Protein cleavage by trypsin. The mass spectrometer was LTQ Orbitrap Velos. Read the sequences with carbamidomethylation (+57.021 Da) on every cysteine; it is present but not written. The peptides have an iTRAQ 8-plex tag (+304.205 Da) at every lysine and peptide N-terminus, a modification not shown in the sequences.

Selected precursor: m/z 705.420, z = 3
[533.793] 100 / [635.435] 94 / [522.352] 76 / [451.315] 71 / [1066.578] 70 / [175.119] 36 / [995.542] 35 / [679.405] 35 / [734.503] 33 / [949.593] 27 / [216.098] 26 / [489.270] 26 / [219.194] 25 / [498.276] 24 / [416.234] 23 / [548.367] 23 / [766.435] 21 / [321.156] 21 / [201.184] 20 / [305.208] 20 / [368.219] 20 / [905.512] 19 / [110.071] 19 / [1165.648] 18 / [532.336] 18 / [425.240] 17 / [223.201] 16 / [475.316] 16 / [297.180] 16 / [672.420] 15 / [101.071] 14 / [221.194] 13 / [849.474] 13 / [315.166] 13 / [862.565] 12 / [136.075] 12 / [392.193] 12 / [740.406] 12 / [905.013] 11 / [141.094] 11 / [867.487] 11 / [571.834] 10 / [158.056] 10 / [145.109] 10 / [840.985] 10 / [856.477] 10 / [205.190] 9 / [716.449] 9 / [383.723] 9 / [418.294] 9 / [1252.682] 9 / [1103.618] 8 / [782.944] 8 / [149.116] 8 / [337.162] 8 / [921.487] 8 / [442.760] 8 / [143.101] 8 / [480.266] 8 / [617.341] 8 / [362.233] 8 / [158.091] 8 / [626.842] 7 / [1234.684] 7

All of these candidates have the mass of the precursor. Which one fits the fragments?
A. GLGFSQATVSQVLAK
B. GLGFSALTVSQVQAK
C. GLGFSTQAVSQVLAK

Best fit: C
The b and y ion matches total 14 for A, 7 for B and 16 for C.

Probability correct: 99%
Ions assigned: Imm-Q = 101.071 | int(SQ) = 216.098 | int(VSQ) = 315.166 | b1 = 362.233 | y1 = 451.315 | b2 = 475.316 | y2 = 522.352 | b3 = 532.336 | y3 = 635.435 | b4 = 679.405 | y4 = 734.503 | b5 = 766.435 | y12-H2O^2 = 782.944 | b6-H2O = 849.474 | y5 = 862.565 | b6 = 867.487 | y6 = 949.593 | b7 = 995.542 | b8 = 1066.578 | b9 = 1165.648 | b10 = 1252.682